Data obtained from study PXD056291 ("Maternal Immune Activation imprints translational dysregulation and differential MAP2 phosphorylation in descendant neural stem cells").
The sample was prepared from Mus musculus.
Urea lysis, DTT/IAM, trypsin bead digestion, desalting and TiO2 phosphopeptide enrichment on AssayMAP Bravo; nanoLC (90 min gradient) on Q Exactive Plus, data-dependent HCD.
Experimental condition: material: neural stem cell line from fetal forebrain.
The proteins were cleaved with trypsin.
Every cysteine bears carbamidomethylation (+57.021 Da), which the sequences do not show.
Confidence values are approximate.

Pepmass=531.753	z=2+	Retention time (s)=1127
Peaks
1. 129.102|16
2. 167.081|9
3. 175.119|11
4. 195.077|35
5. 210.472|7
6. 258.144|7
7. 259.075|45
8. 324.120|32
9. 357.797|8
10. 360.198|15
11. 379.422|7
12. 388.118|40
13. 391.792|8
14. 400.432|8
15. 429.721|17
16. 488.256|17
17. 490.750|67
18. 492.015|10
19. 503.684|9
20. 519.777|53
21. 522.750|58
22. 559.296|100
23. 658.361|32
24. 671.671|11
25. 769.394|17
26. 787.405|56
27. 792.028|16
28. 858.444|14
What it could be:
1. QM[Oxidation]EVAQANR	99%
Elemental formula: C41H71N15O16S
Calculated mass: 1061.4924 Da
Bonds covered: 6 of 8
Precursor neutral mass: 1061.491 Da
Residues the ladder does not order: Q1-M2, A7-N8
Interpreted peaks:
y1 175.119
b2-NH3 259.075
y3 360.198
b3-NH3 388.118
y4 488.256
prec-H2O++ 522.750
y5 559.296
y6 658.361
y7-H2O 769.394
y7 787.405